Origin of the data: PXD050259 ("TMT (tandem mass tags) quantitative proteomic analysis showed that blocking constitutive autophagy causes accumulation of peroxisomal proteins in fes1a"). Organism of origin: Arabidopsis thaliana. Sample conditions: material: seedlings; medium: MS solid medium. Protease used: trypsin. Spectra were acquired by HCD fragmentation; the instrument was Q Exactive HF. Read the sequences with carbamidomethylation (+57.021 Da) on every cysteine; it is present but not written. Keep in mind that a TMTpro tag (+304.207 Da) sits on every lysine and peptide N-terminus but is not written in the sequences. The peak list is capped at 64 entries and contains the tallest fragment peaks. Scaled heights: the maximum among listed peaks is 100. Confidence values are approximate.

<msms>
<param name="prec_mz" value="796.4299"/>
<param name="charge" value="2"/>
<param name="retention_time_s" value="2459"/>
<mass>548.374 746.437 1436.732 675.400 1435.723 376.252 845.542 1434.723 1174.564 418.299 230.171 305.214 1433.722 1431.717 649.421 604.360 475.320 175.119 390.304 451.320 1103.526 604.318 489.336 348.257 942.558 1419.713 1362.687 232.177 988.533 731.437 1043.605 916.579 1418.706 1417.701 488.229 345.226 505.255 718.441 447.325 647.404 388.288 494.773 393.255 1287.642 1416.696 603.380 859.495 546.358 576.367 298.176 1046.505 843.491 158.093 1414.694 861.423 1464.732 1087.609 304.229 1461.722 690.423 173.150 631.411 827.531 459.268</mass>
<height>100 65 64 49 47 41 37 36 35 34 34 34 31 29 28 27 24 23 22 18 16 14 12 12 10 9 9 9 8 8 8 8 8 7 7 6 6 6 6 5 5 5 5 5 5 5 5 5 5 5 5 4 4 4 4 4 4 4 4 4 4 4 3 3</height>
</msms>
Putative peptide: IAGGQQEVCGIR
Confidence: 0.99
Modifications: only the fixed ones
Molecular formula: C60[13C]7H115N19[15N]2O21S
Error: -1.3 ppm
Share of listed intensity explained: 25%
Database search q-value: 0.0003
Precursor neutral mass: 1590.845 Da
Fragment assignments: [(158.093, "y(1)-NH3"), (175.119, "y(1)"), (305.214, "tag ion"), (345.226, "y(3)"), (390.304, "a(1)"), (418.299, "b(1)"), (488.229, "y(4)-NH3"), (489.336, "b(2)"), (505.255, "y(4)"), (546.358, "b(3)"), (603.380, "b(4)"), (604.318, "y(5)"), (731.437, "b(5)"), (859.495, "b(6)"), (861.423, "y(7)"), (988.533, "b(7)"), (1046.505, "y(9)"), (1087.609, "b(8)"), (1103.526, "y(10)"), (1174.564, "y(11)"), (1287.642, "b(10)-NH3")]